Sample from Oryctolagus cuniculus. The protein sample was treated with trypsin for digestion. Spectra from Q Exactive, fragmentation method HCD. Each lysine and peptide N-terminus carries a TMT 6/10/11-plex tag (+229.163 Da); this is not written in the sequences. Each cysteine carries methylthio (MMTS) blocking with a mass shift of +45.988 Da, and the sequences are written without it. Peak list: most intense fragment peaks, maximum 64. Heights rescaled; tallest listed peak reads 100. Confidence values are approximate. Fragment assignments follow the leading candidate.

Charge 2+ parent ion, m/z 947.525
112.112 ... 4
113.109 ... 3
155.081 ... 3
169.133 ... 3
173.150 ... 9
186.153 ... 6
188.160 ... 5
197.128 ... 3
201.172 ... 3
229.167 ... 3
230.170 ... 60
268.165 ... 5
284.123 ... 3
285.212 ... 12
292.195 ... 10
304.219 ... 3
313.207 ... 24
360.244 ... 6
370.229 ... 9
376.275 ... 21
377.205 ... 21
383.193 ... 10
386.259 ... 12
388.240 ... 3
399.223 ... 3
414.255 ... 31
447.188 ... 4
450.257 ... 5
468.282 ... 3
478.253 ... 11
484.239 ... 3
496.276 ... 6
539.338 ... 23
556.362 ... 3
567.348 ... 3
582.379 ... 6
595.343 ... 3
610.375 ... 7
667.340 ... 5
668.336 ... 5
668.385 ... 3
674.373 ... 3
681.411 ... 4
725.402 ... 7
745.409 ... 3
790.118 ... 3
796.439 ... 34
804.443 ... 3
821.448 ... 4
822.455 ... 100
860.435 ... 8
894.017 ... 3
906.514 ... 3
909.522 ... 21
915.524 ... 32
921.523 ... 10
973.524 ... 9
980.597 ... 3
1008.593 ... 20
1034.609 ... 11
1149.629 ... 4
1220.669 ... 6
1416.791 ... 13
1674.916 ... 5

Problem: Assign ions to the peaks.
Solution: y5 822.46, tag ion 230.17, b6-CH4SO 796.44, p-CH4SO 2+ 915.52, b2-CH4SO 414.26, y2 539.34, y1 376.28, b7-CH4SO 909.52, b1 377.21, b8-CH4SO 1008.59, y11 1416.79, y7 1034.61, b2 478.25, internal-PVAD 383.19, y6 921.52, b7 973.52, b6 860.44, y4 725.40, b4-CH4SO 610.38, y9 1220.67, internal-PVADL 496.28, internal-PVA 268.17, a2 450.26, b5-CH4SO 681.41, y8 1149.63, internal-PGEY 447.19, internal-VADL 399.22, y3 668.39, b4 674.37, internal-PVADLV 595.34, internal-PGE 284.12, y5-H2O 804.44, b5 745.41

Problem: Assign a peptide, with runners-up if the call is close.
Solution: M[Oxidation]TPVADLVPGEYK
Match confidence: almost certain, 99%

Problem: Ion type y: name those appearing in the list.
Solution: y1, y2, y3, y4, y5, y6, y7, y8, y9 and y11.

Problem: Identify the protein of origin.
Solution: Fibrinogen A-alpha chain (O97644), residues 56 to 68; number of other genes with the same peptide: 1.

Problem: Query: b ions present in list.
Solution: b1, b2, b4, b5, b6 and b7.

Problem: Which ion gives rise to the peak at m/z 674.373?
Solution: m/z 674.373 represents b4, namely the first 4 residues (MTPV), charge 1+.